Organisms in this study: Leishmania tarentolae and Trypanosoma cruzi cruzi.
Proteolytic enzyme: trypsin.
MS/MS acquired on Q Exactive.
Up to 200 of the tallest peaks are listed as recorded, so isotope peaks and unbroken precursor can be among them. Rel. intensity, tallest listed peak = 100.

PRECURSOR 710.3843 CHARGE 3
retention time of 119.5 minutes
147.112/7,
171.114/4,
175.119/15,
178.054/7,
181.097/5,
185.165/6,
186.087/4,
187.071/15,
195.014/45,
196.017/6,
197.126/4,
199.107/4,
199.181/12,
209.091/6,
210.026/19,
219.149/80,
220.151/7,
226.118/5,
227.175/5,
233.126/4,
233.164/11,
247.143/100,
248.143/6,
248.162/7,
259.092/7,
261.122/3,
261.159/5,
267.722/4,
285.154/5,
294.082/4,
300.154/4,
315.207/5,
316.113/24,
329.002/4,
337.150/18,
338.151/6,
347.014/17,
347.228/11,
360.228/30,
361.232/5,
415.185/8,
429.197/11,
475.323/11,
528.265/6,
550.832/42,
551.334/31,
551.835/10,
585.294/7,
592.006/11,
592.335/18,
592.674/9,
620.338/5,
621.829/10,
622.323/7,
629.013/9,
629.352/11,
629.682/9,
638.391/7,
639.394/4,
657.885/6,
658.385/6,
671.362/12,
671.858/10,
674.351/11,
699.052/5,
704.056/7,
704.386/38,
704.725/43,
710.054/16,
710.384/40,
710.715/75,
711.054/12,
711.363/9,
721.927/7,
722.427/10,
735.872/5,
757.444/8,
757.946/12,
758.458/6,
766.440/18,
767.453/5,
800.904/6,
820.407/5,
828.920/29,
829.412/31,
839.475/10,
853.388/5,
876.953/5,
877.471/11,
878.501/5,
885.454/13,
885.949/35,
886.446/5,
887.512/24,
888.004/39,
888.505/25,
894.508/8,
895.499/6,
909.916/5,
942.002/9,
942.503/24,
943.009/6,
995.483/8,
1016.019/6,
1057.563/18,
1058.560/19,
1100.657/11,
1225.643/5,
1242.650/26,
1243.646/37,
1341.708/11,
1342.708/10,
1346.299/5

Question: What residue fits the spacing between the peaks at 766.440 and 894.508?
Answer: It works out to 128.068, which fits glutamine (Q) (residue mass 128.059).

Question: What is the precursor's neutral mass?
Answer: First m/z − 1.00728, then × 3: 2128.131 Da.

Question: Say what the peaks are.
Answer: y1+ (147.112), a2+ (219.149), a2+ isotope (220.151), b2+ (247.143), y2+ (248.162), internal-VGQ (285.154), internal-LGE (300.154), internal-GEE (316.113), y3+ (347.228), b3+ (360.228), b3+ isotope (361.232), internal-LGEE (429.197), y4+ (475.323), y11++ (621.829), y5+ (638.391), y5+ isotope (639.394), y12++ (671.362), y12++ isotope (671.858), parent-H2O+++ (704.386), parent-H2O+++ isotope (704.725), parent+++ (710.384), parent+++ isotope (710.715), parent+++ 2nd isotope (711.054), y13++ (735.872), y7+ (766.440), y15-NH3++ (820.407), y15++ (828.920), y16-NH3++ (876.953), y8-NH3+ (877.471), y16++ (885.454), y8+ (894.508), y17++ (942.002), y9+ (1057.563), y9+ isotope (1058.560), y11-NH3+ (1225.643), y11+ (1242.650), y11+ isotope (1243.646), y12+ (1341.708), y12+ isotope (1342.708)

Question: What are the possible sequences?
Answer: VFILGEEVGQYQGAYKVTK - confident